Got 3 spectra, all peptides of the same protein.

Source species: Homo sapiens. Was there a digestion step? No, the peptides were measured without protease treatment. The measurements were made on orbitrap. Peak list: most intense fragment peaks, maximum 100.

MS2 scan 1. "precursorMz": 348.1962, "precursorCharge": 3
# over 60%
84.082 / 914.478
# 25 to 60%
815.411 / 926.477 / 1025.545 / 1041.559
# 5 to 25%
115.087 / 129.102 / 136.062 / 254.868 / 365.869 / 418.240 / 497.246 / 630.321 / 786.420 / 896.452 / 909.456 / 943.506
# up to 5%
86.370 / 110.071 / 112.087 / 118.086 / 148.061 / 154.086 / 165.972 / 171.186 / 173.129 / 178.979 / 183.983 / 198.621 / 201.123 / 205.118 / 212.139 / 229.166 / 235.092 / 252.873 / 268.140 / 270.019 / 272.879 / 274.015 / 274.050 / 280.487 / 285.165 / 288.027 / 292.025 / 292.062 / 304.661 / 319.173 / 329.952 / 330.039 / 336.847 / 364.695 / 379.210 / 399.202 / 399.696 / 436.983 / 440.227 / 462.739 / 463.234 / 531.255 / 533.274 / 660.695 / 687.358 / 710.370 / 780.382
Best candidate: KQRPDGRSV (prob. 0.99)
Matched peaks: 914.478 = y8; 84.082 = K-NH3 immonium; 630.321 = y6; 418.240 = y4; 497.246 = int QRPD; 786.420 = y7; 533.274 = y5; 198.621 = b3-NH3 2+; 112.087 = R-NH3 immonium; 205.118 = y2; 304.661 = b5-NH3 2+; 229.166 = a2; 118.086 = y1

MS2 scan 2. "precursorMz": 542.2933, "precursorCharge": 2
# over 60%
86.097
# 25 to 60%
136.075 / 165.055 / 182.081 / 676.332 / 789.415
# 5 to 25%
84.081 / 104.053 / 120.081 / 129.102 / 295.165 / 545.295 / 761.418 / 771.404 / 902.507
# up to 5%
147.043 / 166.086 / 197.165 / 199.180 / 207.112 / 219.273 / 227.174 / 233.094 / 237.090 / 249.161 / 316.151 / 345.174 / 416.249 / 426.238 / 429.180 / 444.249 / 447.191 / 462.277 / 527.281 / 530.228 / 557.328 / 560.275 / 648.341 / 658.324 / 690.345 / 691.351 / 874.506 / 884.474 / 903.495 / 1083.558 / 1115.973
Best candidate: KTDVTMLLY (prob. 0.99)
Matched peaks: 86.097 = L/I immonium; 182.081 = y1; 789.415 = b7; 136.075 = Y immonium; 676.332 = b6; 84.081 = K-NH3 immonium; 295.165 = y2; 771.404 = b7-H2O; 761.418 = a7; 902.507 = b8; 104.053 = M immonium; 545.295 = b5; 658.324 = b6-H2O; 527.281 = b5-H2O; 444.249 = b4; 884.474 = b8-H2O; 199.180 = int LL-CO; 233.094 = int TM; 874.506 = a8; 345.174 = b3; 316.151 = int TDV; 447.191 = int DVTM; 227.174 = int LL; 416.249 = a4; 426.238 = b4-H2O; 648.341 = a6

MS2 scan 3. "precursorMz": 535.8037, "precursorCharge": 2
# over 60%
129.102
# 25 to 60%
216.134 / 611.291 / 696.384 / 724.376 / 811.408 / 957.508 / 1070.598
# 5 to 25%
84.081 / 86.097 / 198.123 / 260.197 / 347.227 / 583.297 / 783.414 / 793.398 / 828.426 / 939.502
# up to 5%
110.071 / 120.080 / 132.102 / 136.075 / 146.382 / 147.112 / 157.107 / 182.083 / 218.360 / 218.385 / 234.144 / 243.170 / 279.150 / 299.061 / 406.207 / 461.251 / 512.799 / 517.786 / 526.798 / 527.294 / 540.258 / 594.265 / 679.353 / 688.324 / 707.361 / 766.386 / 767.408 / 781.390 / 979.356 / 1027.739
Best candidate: RYYGAISKL (prob. 0.95)
Matched peaks: 724.376 = b6; 811.408 = b7; 696.384 = a6; 216.134 = int SK; 1070.598 = precursor; 611.291 = b5; 86.097 = L/I immonium; 783.414 = a7; 84.081 = K-NH3 immonium; 260.197 = y2; 939.502 = b8; 583.297 = a5; 198.123 = int SK-H2O; 793.398 = b7-H2O; 347.227 = y3; 527.294 = precursor-NH3 2+; 136.075 = Y immonium; 132.102 = y1; 243.170 = y2-NH3; 540.258 = b4; 461.251 = b8-H2O 2+; 526.798 = precursor-H2O 2+; 594.265 = b5-NH3; 406.207 = b7 2+

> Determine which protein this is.
Nipped-B-like protein (NIPBL, Q6KC79).